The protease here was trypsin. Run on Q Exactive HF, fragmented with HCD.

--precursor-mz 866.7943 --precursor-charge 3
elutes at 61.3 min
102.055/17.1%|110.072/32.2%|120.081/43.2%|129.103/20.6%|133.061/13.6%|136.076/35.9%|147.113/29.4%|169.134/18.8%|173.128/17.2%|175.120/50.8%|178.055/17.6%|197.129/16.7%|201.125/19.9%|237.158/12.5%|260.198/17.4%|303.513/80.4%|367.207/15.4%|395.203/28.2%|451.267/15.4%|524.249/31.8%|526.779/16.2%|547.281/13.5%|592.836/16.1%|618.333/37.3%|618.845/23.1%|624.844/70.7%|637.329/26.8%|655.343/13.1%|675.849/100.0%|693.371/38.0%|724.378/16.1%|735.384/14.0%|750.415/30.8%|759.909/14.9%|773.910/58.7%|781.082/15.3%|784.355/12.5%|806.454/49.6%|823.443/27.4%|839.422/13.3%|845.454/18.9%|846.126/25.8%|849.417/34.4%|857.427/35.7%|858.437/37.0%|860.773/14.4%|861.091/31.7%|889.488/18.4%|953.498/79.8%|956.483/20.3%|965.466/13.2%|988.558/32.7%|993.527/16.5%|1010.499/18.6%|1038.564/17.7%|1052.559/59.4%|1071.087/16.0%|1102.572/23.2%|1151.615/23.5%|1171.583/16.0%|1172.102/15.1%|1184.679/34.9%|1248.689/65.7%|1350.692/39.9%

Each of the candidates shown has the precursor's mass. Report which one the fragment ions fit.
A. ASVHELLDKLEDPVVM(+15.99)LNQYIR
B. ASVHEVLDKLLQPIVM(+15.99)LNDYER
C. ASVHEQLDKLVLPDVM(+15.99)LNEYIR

A, namely ASVHELLDKLEDPVVM(+15.99)LNQYIR. Counting the matched b and y ions gives 22 for A, 4 for B and 5 for C.

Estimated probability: 99%
Annotation:
* 175.120 = y1
* 451.267 = y3
* 693.371 = y5
* 806.454 = y6
* 953.498 = y7
* 1052.559 = y8
* 526.779 = y8²⁺
* 1151.615 = y9
* 1248.689 = y10
* 624.844 = y10²⁺
* 1102.572 = y18²⁺
* 781.082 = y19³⁺
* 395.203 = b4
* 524.249 = b5
* 637.329 = b6
* 750.415 = b7
* 993.527 = b9
* 618.333 = b11²⁺
* 1350.692 = b12
* 675.849 = b12²⁺
* 724.378 = b13²⁺
* 773.910 = b14²⁺
* 823.443 = b15²⁺
* 889.488 = y7-CH4SO
* 988.558 = y8-CH4SO
* 1184.679 = y10-CH4SO
* 367.207 = a4
* 845.454 = precursor-CH4SO³⁺
* 169.134 = int. PV-CO
* 197.129 = int. PV
* 102.055 = immonium E
* 110.072 = immonium H
* 136.076 = immonium Y